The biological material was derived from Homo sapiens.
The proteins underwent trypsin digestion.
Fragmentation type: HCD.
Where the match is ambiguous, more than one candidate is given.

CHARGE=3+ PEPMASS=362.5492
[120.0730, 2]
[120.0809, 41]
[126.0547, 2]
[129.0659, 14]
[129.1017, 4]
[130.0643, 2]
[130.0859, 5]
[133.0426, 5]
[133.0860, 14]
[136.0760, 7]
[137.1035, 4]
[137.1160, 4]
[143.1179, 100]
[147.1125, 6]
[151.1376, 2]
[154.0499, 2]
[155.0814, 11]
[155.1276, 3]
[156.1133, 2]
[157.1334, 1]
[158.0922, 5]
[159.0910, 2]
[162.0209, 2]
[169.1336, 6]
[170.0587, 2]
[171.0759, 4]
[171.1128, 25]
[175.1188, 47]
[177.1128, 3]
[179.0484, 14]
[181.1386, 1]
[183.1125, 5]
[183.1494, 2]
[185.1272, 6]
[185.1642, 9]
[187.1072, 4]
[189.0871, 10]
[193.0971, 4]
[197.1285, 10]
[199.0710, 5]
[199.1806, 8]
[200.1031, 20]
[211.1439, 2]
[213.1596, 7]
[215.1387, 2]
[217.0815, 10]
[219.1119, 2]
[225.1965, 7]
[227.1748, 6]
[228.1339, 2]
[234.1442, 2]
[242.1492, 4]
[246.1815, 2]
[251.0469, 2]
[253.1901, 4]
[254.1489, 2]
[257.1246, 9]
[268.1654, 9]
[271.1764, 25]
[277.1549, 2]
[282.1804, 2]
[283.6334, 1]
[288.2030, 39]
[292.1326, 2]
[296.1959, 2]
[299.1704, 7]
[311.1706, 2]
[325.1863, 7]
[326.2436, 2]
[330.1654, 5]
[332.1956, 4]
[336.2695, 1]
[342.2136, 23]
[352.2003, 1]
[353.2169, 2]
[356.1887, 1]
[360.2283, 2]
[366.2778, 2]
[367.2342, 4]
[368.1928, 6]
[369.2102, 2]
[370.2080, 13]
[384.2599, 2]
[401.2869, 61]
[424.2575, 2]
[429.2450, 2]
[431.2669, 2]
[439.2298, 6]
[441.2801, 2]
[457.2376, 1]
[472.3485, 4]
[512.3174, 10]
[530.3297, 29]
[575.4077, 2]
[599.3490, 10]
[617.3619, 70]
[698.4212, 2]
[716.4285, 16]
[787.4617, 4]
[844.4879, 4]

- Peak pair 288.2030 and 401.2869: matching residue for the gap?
  Observed 113.0839, residue mass 113.0841, matched to leucine or isoleucine (L/I).

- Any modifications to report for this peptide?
  None to report.

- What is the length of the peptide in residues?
  The peptide is 11 residues long.

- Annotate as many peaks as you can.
  internal-AG 129.0659
a2 143.1179
internal-LA-CO 157.1334
y1-NH3 158.0922
b2 171.1128
y1 175.1188
internal-LA 185.1272
internal-VS 187.1072
internal-SE-CO 189.0871
internal-SE-H2O 199.0710
internal-LL-CO 199.1806
internal-AGA 200.1031
internal-SE 217.0815
internal-LL 227.1748
internal-GAV 228.1339
b3 242.1492
y2-NH3 271.1764
y2 288.2030
b4 299.1704
internal-SEL 330.1654
a5 342.2136
b5-H2O 352.2003
b5 370.2080
y3-NH3 384.2599
y3 401.2869
y4-H2O 512.3174
y4 530.3297
y5-H2O 599.3490
y5 617.3619
y6-H2O 698.4212
y6 716.4285
y7 787.4617
y8 844.4879

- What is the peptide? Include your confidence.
  1) GLAGAVSELLR (prob. 0.99)

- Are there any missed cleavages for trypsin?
  It has none.